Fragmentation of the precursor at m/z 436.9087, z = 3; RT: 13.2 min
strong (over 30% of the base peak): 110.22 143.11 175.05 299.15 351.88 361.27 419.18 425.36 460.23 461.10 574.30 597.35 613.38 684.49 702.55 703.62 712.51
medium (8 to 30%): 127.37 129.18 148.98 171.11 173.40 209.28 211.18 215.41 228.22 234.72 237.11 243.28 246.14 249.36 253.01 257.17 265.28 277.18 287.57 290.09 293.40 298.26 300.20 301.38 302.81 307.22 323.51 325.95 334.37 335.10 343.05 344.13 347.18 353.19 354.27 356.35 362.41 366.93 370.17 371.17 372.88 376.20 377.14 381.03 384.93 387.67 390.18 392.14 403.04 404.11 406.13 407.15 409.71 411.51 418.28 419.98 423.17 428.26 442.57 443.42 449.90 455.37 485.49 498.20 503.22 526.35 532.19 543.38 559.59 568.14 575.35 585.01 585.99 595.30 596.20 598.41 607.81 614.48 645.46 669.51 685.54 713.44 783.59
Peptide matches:
1. ARAGVASVHVADR, probability 99%
Mods: none | Molecular formula: C54H93N21O17 | Calculated mass: 1307.7058 Da | Error: -1.2 ppm | Matched intensity: 38% | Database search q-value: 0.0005 | Order not shown by the fragments: A1-A3
Identified fragments: y1 at 175.05, y2 at 290.09, y3 at 361.27, y4 at 460.23, y5 at 597.35, y7 at 783.59, b3 at 299.15, b4 at 356.35, b5 at 455.37, b6 at 526.35, b7 at 613.38, b7(2+) at 307.22, b8 at 712.51, b9(2+) at 425.36, b12(2+) at 568.14, b2 or b5(2+) at 228.22, immonium H at 110.22, y3 isotope at 362.41, y4 isotope at 461.10, y5 isotope at 598.41, b7 isotope at 614.48, b8 isotope at 713.44

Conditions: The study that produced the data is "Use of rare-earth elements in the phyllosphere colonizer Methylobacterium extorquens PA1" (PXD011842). The biological material was derived from Methylorubrum extorquens PA1. Sample details: strain: PA1; material: bacterial cells. The enzyme used for digestion was trypsin. The measurements used Orbitrap Fusion as the mass spectrometer and HCD for fragmentation. Fragment masses are of low resolution, good to about 0.5 m/z.